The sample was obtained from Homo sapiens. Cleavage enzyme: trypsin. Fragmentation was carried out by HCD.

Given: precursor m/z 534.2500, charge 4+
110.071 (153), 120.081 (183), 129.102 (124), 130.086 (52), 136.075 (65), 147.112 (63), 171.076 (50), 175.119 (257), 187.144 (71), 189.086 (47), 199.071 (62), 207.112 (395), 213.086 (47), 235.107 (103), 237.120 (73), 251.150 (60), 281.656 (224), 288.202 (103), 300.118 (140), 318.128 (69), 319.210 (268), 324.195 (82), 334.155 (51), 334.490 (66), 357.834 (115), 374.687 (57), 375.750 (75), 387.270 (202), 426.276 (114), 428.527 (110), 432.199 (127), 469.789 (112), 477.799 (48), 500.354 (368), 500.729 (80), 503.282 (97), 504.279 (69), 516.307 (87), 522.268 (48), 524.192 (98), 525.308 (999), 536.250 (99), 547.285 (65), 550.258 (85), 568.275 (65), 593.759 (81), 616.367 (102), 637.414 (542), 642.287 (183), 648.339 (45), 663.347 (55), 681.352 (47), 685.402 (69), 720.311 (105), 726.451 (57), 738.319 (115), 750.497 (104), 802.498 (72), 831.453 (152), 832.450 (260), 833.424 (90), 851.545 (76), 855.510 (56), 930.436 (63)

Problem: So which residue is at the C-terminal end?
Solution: R, arginine.

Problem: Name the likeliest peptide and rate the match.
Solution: {"(-17.03)-QSGMHLTLPDAHDADSGSRR": "99%"}

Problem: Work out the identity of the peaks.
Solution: 175.119 = y1 | 281.656 = y5^2 | 374.687 = y7^2 | 432.199 = y8^2 | 500.729 = y9^2 | 334.155 = y9^3 | 536.250 = y10^2 | 357.834 = y10^3 | 593.759 = y11^2 | 642.287 = y12^2 | 428.527 = y12^3 | 199.071 = b2 | 524.192 = b5 | 738.319 = b7 | 720.311 = b7-H2O | 171.076 = a2 | 110.071 = H immonium